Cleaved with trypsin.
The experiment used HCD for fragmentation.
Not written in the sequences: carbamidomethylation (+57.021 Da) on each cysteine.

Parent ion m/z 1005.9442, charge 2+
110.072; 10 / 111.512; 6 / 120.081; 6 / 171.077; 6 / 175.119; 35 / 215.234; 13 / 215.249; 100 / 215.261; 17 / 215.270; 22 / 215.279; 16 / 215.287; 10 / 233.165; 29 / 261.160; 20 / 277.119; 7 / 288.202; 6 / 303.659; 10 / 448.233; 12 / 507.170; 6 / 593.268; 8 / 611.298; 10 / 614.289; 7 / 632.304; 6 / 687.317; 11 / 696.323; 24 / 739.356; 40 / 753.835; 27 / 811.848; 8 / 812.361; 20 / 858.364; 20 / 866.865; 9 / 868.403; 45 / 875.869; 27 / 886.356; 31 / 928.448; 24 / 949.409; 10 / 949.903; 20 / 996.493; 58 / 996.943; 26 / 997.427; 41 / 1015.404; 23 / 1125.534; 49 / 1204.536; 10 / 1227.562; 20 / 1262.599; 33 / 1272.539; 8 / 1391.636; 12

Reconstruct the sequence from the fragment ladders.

The 2+ precursor ion, m/z 1005.9442, has neutral mass 2009.874 Da.

y ions read from the C-terminal end; the starting point is water plus a proton (19.018):
y1 175.119: +156.101 = R
y2 288.202: +113.083 = L/I
y3 448.233: +160.031 = C(+57.02)
y4 611.298: +163.065 = Y
y5 739.356: +128.058 = Q
y6 868.403: +129.047 = E
y7 996.493: +128.090 = K
y8 1125.534: +129.041 = E
y9 1262.599: +137.065 = H
y10 1391.636: +129.037 = E
From the last y ion up to MH+: 619.25 = a gap that this step does not resolve

b series, N-terminal end first, starting from the mass of a proton (1.007):
b2 261.160: +260.153 = possibly F + L/I
b ion 886.356: +625.196 = a gap that this step does not resolve
b ion 1015.404: +129.048 = E
b ion 1272.539: +257.135 = possibly A + W, or E + K, or R + T

Given the precursor mass, the b ion at 261.160 and the y ion at 1391.636 break bonds that are 359.09 apart: a gap that this step does not resolve

Combined: [260.153 Da][359.09 Da]EHEKEQYCLR. These steps give only the mass of each gap. L is written for L/I.

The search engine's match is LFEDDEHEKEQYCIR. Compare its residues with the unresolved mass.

LF accounts for the 260.153 gap (calc. 260.152).
EDD accounts for the 359.09 gap (calc. 359.096).
Peptide mass: 2009.879 Da (calculated).

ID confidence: 0.99
Fragment ions: y1 175.119 | y2 288.202 | y3 448.233 | y4 611.298 | y5 739.356 | y6 868.403 | y7 996.493 | y8 1125.534 | y9 1262.599 | y10 1391.636 | y10^2 696.323 | y11^2 753.835 | y13^2 875.869 | y14^2 949.409 | b2 261.160 | b7 886.356 | b8 1015.404 | b10 1272.539 | y10-H2O^2 687.317 | y13-H2O^2 866.865 | a2 233.165 | a7 858.364 | parent-H2O^2 996.943 | parent-NH3^2 997.427 | FE internal 277.119 | FEDD internal 507.170 | immonium H 110.072 | immonium F 120.081 | y14^2 M+1 949.903